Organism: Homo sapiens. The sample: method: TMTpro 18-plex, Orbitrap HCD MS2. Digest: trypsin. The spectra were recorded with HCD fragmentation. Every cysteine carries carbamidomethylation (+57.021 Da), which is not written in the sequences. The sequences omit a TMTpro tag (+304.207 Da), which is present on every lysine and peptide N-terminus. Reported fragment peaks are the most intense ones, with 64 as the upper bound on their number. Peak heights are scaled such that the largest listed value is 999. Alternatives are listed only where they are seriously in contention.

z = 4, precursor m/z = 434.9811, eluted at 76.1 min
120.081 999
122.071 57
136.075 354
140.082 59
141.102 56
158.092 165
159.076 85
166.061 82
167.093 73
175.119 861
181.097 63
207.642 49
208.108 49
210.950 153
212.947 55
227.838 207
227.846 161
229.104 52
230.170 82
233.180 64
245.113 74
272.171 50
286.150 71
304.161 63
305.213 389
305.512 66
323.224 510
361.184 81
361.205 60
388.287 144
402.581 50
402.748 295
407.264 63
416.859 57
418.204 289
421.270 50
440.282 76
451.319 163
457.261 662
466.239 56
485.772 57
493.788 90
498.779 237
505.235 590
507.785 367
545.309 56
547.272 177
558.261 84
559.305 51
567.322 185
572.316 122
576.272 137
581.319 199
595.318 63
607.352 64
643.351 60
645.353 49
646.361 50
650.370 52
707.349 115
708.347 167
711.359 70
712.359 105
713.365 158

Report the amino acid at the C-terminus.
Arginine, written R.

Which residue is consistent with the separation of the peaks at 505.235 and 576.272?
Taking the difference yields 71.037, in agreement with alanine (A), residue mass 71.037.

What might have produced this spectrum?
RIHSDTFASGGER
Estimated confidence: 99%

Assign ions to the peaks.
[(120.081, "immonium F"), (158.092, "y1-NH3"), (159.076, "internal AS"), (175.119, "y1"), (181.097, "y3++"), (286.150, "y2-H2O"), (304.161, "y2"), (305.213, "intact tag"), (361.184, "y3"), (418.204, "y4"), (457.261, "b5++"), (498.779, "b6-H2O++"), (505.235, "y5"), (507.785, "b6++"), (558.261, "y6-H2O"), (572.316, "b7-H2O++"), (576.272, "y6"), (581.319, "b7++")]

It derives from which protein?
TGF-beta-activated kinase 1 and MAP3K7-binding protein 1 (TAB1, Q15750), residues 336 to 348.

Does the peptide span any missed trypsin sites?
1 altogether: after R1.

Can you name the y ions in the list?
y1, y2, y3, y4, y5 and y6.

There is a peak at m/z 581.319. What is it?
m/z 581.319: b7++, the first 7 residues (RIHSDTF), charge 2+.